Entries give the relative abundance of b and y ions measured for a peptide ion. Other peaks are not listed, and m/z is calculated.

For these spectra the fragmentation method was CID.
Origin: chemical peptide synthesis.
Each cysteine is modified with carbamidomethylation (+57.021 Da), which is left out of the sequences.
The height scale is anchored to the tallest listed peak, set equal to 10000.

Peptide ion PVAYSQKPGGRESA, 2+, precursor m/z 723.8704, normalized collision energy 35
268.166   800 = b3; 387.711   100 = b7 2+; 401.214   100 = y8 2+; 431.229   1000 = b4; 436.237   100 = b8 2+
462.231   200 = y4; 465.244   500 = y9 2+; 493.259   100 = b10 2+; 508.760   400 = y10 2+; 518.261   600 = b5
519.252   200 = y5; 576.274   600 = y6; 590.291   600 = y11 2+; 625.810   3601 = y12 2+; 635.831   1100 = b12 2+
646.320   1300 = b6; 673.326   10000 = y7; 675.344   2400 = y13 2+; 679.347   3201 = b13 2+; 774.414   2900 = b7
801.421   2000 = y8; 871.467   200 = b8; 928.489   200 = b9; 929.480   900 = y9; 1016.512   2100 = y10
1179.575   700 = y11; 1250.612   600 = y12

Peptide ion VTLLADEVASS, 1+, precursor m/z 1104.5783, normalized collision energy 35
427.292   204 = b4; 498.329   306 = b5; 607.257   510 = y6; 613.356   816 = b6; 678.294   102 = y7
742.398   2347 = b7; 791.378   408 = y8; 841.467   7754 = b8; 904.462   306 = y9; 912.504   10000 = b9
999.536   6226 = b10; 1005.510   1327 = y10

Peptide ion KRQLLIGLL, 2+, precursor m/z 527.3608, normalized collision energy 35
245.186   1100 = y2; 285.203   300 = b2; 302.207   600 = y3; 320.219   200 = b5 2+; 376.761   1500 = b6 2+
405.271   2400 = b7 2+; 413.262   300 = b3; 415.292   900 = y4; 461.813   10000 = b8 2+; 463.313   400 = y8 2+
639.430   2300 = b5; 752.514   3601 = b6; 809.536   2400 = b7; 922.620   500 = b8; 925.619   300 = y8

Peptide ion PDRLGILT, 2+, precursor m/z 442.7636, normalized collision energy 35
213.087   800 = b2; 233.150   1200 = y2; 270.150   100 = b5 2+; 326.692   1500 = b6 2+; 336.724   100 = y6 2+
346.234   200 = y3; 369.188   10000 = b3; 383.235   6401 = b7 2+; 394.237   200 = y7 2+; 403.255   200 = y4
482.272   600 = b4; 516.339   200 = y5; 539.294   700 = b5; 652.378   5801 = b6; 672.440   600 = y6
765.462   3899 = b7; 787.467   300 = y7

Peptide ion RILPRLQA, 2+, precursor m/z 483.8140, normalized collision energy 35
218.114   300 = y2; 270.192   500 = b2; 318.719   4399 = b5 2+; 331.198   400 = y3; 349.221   200 = y6 2+
375.261   1100 = b6 2+; 383.277   5200 = b3; 405.763   100 = y7 2+; 439.290   10000 = b7 2+; 584.352   3101 = y5
636.430   400 = b5; 697.436   3799 = y6; 749.514   300 = b6; 810.520   4500 = y7

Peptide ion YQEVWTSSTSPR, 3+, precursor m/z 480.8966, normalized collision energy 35
292.129   1818 = b2; 359.204   1818 = y3; 460.251   10000 = y4; 461.225   1818 = y8 2+; 520.240   909 = b4
547.283   2727 = y5; 575.280   909 = y10 2+; 634.315   1818 = y6; 706.320   1818 = b5; 807.367   909 = b6

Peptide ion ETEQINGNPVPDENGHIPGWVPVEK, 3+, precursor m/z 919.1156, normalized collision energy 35
472.277   800 = y4; 488.199   200 = b4; 571.345   300 = y5; 601.283   500 = b5; 666.857   100 = y12 2+
715.326   300 = b6; 731.378   400 = y13 2+; 772.347   200 = b7; 788.891   200 = y14 2+; 814.446   200 = y7
837.418   10000 = y15 2+; 886.390   1100 = b8; 886.952   700 = y16 2+; 911.499   1100 = y8; 935.478   7002 = y17 2+
983.443   100 = b9; 992.500   1100 = y18 2+; 1021.010   3401 = y19 2+; 1024.583   300 = y9; 1078.032   7100 = y20 2+
1082.511   1000 = b10; 1093.001   100 = b20 2+; 1134.574   2300 = y21 2+; 1142.535   400 = b21 2+; 1191.062   100 = b22 2+
1198.603   600 = y22 2+; 1305.117   100 = b24 2+

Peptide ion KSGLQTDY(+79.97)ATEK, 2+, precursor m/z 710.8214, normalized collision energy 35
216.134   1100 = b2; 273.156   200 = b3; 276.155   700 = y2; 308.177   100 = b6 2+; 377.203   1100 = y3
386.240   1500 = b4; 448.240   800 = y4; 454.176   200 = y7 2+; 487.205   300 = b8 2+; 514.298   1200 = b5
518.205   300 = y8 2+; 522.724   200 = b9 2+; 573.247   800 = b10 2+; 574.747   800 = y9 2+; 603.258   600 = y10 2+
615.346   800 = b6; 637.769   2300 = b11 2+; 646.774   1801 = y11 2+; 691.270   10000 = y5; 730.373   7202 = b7
806.297   2200 = y6; 907.344   6401 = y7; 973.403   1000 = b8; 1035.403   200 = y8; 1044.440   1600 = b9
1145.487   2000 = b10; 1148.487   1000 = y9; 1205.509   6499 = y10; 1274.530   6401 = b11; 1292.541   8101 = y11

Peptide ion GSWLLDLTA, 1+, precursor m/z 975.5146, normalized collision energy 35
444.224   300 = b4; 532.298   100 = y5; 557.308   700 = b5; 645.382   200 = y6; 672.335   1000 = b6
785.419   7402 = b7; 831.461   400 = y7; 886.467   10000 = b8

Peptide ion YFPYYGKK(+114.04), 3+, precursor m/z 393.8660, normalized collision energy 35
261.156   400 = y1; 311.139   2400 = b2; 435.229   10000 = y6 2+; 446.272   200 = y3; 460.221   300 = b7 2+
508.764   300 = y7 2+; 609.336   300 = y4

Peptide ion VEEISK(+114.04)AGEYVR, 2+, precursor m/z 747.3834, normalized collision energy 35
229.118   1100 = b2; 274.187   700 = y2; 358.161   3201 = b3; 400.711   700 = b6 2+; 437.251   3000 = y3
468.749   300 = y7 2+; 471.245   1600 = b4; 512.265   1000 = y8 2+; 529.262   100 = b9 2+; 558.277   600 = b5
566.293   1500 = y4; 568.807   1300 = y9 2+; 610.793   100 = b10 2+; 623.315   8701 = y5; 633.328   3201 = y10 2+
660.328   200 = b11 2+; 694.352   10000 = y6; 697.849   1000 = y11 2+; 800.415   2800 = b6; 871.452   3000 = b7
928.473   700 = b8; 936.490   3201 = y7; 1023.522   8501 = y8; 1057.516   1600 = b9; 1136.606   2700 = y9
1220.579   700 = b10; 1265.648   800 = y10; 1319.648   1801 = b11

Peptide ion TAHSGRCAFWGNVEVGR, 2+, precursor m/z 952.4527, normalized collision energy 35
310.151   1200 = b3; 331.209   7202 = y3; 397.183   800 = b4; 454.204   800 = b5; 460.251   2000 = y4
532.270   800 = y9 2+; 559.320   2000 = y5; 587.764   2000 = b10 2+; 610.306   2800 = b6; 616.275   1200 = b11 2+
673.363   3999 = y6; 722.831   2000 = b13 2+; 725.854   1200 = y12 2+; 730.384   4399 = y7; 754.365   3201 = y13 2+
770.336   2000 = b7; 787.352   5601 = b14 2+; 797.881   3601 = y14 2+; 836.886   3201 = b15 2+; 841.373   2400 = b8
865.397   1200 = b16 2+; 866.410   2000 = y15 2+; 901.929   1600 = y16 2+; 916.464   10000 = y8; 988.442   3999 = b9
1063.532   3999 = y9; 1134.569   4800 = y10; 1174.521   4399 = b10; 1231.542   1200 = b11; 1294.600   6802 = y11
1345.585   2000 = b12; 1444.654   1600 = b13; 1573.696   7598 = b14; 1672.765   400 = b15; 1729.786   2400 = b16

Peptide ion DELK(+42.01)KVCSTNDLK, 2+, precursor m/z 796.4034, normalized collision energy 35
245.077   1000 = b2; 260.197   2300 = y2; 339.177   200 = y6 2+; 358.161   2000 = b3; 375.224   1600 = y3
419.192   300 = y7 2+; 458.234   300 = b7 2+; 468.726   200 = y8 2+; 489.267   900 = y4; 528.266   2800 = b4
532.774   1100 = y9 2+; 552.274   500 = b9 2+; 590.314   1100 = y5; 609.295   400 = b10 2+; 617.827   3601 = y10 2+
656.361   900 = b5; 666.809   500 = b11 2+; 674.369   6499 = y11 2+; 677.346   3301 = y6; 723.351   600 = b12 2+
738.890   7100 = y12 2+; 755.430   4900 = b6; 837.377   7998 = y7; 915.460   1700 = b7; 936.445   9702 = y8
1002.492   300 = b8; 1064.541   10000 = y9; 1103.540   500 = b9; 1217.583   1200 = b10; 1234.646   1700 = y10
1332.610   9902 = b11; 1347.730   300 = y11; 1445.694   900 = b12